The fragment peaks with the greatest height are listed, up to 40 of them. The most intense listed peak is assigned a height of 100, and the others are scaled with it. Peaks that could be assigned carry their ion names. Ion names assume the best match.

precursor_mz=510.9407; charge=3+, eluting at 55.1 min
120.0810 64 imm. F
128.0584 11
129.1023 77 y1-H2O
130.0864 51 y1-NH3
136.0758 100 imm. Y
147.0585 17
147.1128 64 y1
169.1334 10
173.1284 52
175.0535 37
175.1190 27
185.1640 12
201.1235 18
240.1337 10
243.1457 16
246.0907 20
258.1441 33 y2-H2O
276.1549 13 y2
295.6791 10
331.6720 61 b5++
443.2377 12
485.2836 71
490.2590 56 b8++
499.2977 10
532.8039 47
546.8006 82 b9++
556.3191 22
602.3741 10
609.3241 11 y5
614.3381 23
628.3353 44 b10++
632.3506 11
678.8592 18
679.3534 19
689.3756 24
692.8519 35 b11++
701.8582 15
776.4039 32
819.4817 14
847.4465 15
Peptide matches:
* RRFSDFLGLYEK [very strong]
Mods: none; Molecular formula: C71H107N19O19; Theoretical neutral mass: 1529.7991 Da; Error: +0.8 ppm; Bonds covered: 6 of 11; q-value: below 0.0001; Protein: Sorting nexin-1 (SNX1, Q13596); Protein positions: 185-196; Taxon: Homo sapiens; Precursor neutral mass: 1529.800 Da; Order not fixed by the main ion series: R1-D5, F6-L7

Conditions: Source organism: Homo sapiens. Recorded for this sample: strain: HEK293; material: cell lysate; extract: GFP-Trap affinity pull-down. Enzymatic digestion was performed using trypsin. Recorded with HCD fragmentation (instrument: Q Exactive HF-X).